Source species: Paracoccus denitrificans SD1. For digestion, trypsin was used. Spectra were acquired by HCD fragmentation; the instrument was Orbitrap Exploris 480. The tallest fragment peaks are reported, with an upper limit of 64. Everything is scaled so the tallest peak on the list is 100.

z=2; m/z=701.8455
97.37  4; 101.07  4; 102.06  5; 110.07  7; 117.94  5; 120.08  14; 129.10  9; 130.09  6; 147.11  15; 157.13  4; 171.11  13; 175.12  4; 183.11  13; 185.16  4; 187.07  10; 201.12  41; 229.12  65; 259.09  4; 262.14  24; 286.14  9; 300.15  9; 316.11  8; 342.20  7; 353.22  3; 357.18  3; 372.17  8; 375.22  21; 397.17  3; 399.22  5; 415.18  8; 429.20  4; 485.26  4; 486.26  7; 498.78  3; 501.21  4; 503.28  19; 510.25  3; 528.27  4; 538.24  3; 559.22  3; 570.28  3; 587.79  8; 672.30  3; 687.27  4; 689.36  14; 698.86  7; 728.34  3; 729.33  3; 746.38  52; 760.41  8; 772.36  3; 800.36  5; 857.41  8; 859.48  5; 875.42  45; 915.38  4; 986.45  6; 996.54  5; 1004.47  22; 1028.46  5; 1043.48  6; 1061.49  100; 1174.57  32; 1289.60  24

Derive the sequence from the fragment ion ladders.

Precursor at m/z 701.8455 and 2+, hence neutral mass 1401.676 Da.

Take water plus a proton (19.018) as the start and read the y series from the C-terminus:
y1 147.11: +128.09 = K
y2 262.14: +115.03 = D
y3 375.22: +113.08 = L/I
y4 503.28: +128.06 = Q
y5 689.36: +186.08 = W
y6 746.38: +57.02 = G
y7 875.42: +129.04 = E
y8 1004.47: +129.05 = E
y9 1061.49: +57.02 = G
y10 1174.57: +113.08 = L/I
y11 1289.60: +115.03 = D
Taking the last y ion from MH+ leaves 113.08 = L/I

b ions in order from the N-terminus, measured from a proton (1.007):
b2 229.12: +228.11 = maybe D + L/I, or E + V, or M + P; order not shown
b3 342.20: +113.08 = L/I
b4 399.22: +57.02 = G
b5 528.27: +129.05 = E

The spectrum is assigned to LDLGEEGWQLDK, calculated mass 1401.678 Da. The mass differences alone cannot distinguish L from I.

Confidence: very strong
Peak labels:
101.07	Q immonium
102.06	E immonium
129.10	y1-18
130.09	y1-17
147.11	y1
171.11	LG internal
187.07	GE internal
201.12	a2
229.12	b2
259.09	EE internal
262.14	y2
286.14	DLG internal
300.15	LGE internal
316.11	GEE internal
342.20	b3
357.18	QLD internal
372.17	GWQ internal
375.22	y3
399.22	b4
415.18	DLGE internal
429.20	LGEE internal
486.26	y4-17
501.21	EGWQ internal
503.28	y4
510.25	b5-18
528.27	b5
587.79	y10^2+
689.36	y5
746.38	y6
857.41	y7-18
875.42	y7
986.45	y8-18
1004.47	y8
1043.48	y9-18
1061.49	y9
1174.57	y10
1289.60	y11